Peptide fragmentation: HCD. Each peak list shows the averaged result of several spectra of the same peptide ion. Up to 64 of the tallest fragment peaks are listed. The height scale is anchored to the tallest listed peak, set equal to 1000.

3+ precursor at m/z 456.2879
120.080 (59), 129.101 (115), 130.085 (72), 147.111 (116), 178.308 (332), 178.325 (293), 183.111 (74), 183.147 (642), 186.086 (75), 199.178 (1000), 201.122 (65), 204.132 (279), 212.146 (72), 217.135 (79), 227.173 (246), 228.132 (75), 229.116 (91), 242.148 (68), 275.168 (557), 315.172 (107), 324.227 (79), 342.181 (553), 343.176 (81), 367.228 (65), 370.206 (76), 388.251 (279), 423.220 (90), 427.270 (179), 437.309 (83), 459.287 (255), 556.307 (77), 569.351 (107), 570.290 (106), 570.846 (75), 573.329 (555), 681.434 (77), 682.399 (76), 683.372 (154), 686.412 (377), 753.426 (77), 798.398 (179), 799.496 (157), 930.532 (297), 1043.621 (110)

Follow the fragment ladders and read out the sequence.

Precursor at m/z 456.2879 and 3+, hence neutral mass 1365.842 Da.

Stepping through the y ions from the C-terminus, beginning from water plus a proton (19.018):
y1 147.111: +128.093 = K
y2 204.132: +57.021 = G
y3 275.168: +71.036 = A
y4 388.251: +113.083 = L/I
y5 459.287: +71.036 = A
y6 573.329: +114.042 = N
y7 686.412: +113.083 = L/I
y8 799.496: +113.084 = L/I
y9 930.532: +131.036 = M
y10 1043.621: +113.089 = L/I
Going from the last y ion to the whole peptide (MH+): 323.23 = residues not identified by this step

The b series goes from the N-terminus, and its starting value is a proton (1.007):
b2 227.173: +226.166 = possibly L/I + L/I
b3 324.227: +97.054 = P
b4 437.309: +113.082 = L/I
b6 681.434: +244.125 = possibly F + P, or L/I + M (order not shown)

Result: <226.166>PLMLLNALAGK, incomplete where a mass is shown. Each L may be isoleucine.

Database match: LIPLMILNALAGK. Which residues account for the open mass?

The gap of 226.166 is LI, calculated 226.168.
Its calculated mass is 1365.842 Da, and the precursor gives 1365.842.

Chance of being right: 0.99
Peaks accounted for: 147.111 = y1 | 204.132 = y2 | 275.168 = y3 | 388.251 = y4 | 459.287 = y5 | 573.329 = y6 | 686.412 = y7 | 799.496 = y8 | 930.532 = y9 | 1043.621 = y10 | 227.173 = b2 | 324.227 = b3 | 437.309 = b4 | 681.434 = b6 | 129.101 = y1-H2O | 130.085 = y1-NH3 | 556.307 = y6-NH3 | 199.178 = a2 | 186.086 = NA internal | 228.132 = LN internal | 242.148 = LAG internal | 342.181 = PLM internal | 370.206 = NALA internal